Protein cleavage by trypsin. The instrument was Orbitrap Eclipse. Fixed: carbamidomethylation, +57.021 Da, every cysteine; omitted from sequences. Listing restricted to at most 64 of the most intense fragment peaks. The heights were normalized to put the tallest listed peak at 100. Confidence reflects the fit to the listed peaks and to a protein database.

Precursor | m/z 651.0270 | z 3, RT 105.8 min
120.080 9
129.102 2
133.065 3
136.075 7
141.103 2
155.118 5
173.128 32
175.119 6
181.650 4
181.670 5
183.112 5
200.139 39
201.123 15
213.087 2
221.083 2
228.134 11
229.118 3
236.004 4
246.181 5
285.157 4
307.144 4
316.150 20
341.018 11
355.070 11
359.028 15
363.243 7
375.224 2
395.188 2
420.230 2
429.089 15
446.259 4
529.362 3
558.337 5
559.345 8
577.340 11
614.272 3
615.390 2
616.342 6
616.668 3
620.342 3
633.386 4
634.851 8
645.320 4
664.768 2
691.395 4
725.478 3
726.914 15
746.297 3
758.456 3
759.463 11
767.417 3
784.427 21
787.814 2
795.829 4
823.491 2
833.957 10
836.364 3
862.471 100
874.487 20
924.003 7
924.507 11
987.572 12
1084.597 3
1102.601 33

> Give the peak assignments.
175.119 = y1 +R; 725.478 = y6; 363.243 = y6++; 577.340 = y10++; 634.851 = y11++ +D; 691.395 = y12++ +L; 726.914 = y13++ +A; 784.427 = y14++ +D; 833.957 = y15++ +V; 862.471 = y16++ +G; 228.134 = b2 +NI; 285.157 = b3 +G; 200.139 = a2; 229.118 = LD internal

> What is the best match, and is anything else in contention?
NIGVDALDELADRAPLLR
Estimated confidence: very strong, 99%
Likely interfering peptide: SLDLDSIIAEVK, charge 2, m/z 651.86; its peaks: 201.123 = b2; 246.181 = y2; 316.150 = b3; 375.224 = y3; 446.259 = y4; 559.345 = y5; 759.463 = y7; 874.487 = y8; 987.572 = y9; 1102.601 = y10